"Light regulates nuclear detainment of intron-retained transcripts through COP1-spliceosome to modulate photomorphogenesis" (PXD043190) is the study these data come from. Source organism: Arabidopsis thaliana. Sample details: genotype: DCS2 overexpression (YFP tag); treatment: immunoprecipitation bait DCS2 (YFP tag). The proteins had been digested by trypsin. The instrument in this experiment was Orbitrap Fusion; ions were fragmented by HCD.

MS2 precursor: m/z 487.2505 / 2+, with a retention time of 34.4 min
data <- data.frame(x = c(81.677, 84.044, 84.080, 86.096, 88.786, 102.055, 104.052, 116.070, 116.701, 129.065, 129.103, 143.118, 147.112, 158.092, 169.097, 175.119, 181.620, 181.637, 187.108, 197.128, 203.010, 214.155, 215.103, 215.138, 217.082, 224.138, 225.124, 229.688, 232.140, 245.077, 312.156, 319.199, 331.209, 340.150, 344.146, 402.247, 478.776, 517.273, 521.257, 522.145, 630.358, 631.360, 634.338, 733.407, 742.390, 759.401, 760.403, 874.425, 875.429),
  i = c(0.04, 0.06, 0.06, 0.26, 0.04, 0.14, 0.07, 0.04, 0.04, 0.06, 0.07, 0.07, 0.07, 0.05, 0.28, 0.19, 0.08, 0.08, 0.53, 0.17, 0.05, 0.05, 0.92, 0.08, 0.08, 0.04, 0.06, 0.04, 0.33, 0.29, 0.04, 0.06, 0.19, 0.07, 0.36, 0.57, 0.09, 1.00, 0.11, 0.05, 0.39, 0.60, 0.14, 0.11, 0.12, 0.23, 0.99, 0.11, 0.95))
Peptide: VDEIDAVGR 99%
Modifications: none
Molecular formula: C40H68N12O16
Intensity explained: 54%
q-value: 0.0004
Observed mass: 972.486 Da
Peptide ends: one end was not made by the enzyme
Order taken from the database: none
Ion assignments:
m/z 517.273: y5
m/z 215.103: b2
m/z 402.247: y4
m/z 187.108: a2
m/z 630.358: y6
m/z 344.146: b3
m/z 232.140: y2
m/z 245.077: int DE
m/z 86.096: imm. L/I
m/z 759.401: y7
m/z 331.209: y3
m/z 175.119: y1
m/z 102.055: imm. E
m/z 874.425: y8
m/z 217.082: int DE-CO
m/z 84.044: imm. E-H2O
m/z 158.092: y1-NH3